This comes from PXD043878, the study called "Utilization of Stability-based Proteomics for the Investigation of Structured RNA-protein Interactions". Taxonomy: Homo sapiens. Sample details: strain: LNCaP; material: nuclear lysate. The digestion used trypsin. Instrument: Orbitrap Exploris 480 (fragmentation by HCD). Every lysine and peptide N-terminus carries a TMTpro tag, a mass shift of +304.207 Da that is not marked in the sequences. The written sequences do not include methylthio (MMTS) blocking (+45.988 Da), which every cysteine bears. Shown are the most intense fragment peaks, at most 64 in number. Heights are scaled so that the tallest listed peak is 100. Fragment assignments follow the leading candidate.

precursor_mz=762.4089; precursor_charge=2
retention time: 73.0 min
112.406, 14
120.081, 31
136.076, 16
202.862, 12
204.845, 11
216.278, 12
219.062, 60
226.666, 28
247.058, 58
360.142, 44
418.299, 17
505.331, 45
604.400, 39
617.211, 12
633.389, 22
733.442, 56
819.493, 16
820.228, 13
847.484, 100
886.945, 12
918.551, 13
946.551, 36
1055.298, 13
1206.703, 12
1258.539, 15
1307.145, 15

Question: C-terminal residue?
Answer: That is threonine (T).

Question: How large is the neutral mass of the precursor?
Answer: M = (m/z − 1.00728) × 2 = 1522.803 Da.

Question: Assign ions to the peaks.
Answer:
mz,ion
418.299,b1
505.331,b2
604.400,b3
733.442,b4
847.484,b5
946.551,b6
819.493,a5
219.062,internal PC-28
247.058,internal PC
360.142,internal PCI

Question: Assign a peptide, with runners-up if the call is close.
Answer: LSVENVPCIVT, probability 99%

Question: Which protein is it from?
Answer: Exosome complex component RRP42 (EXOSC7, Q15024), residues 192 to 202.

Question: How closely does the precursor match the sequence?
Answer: The deviation from the calculated m/z of 762.4103 is -1.8 ppm.

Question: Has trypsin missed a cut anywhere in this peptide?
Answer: The peptide contains none.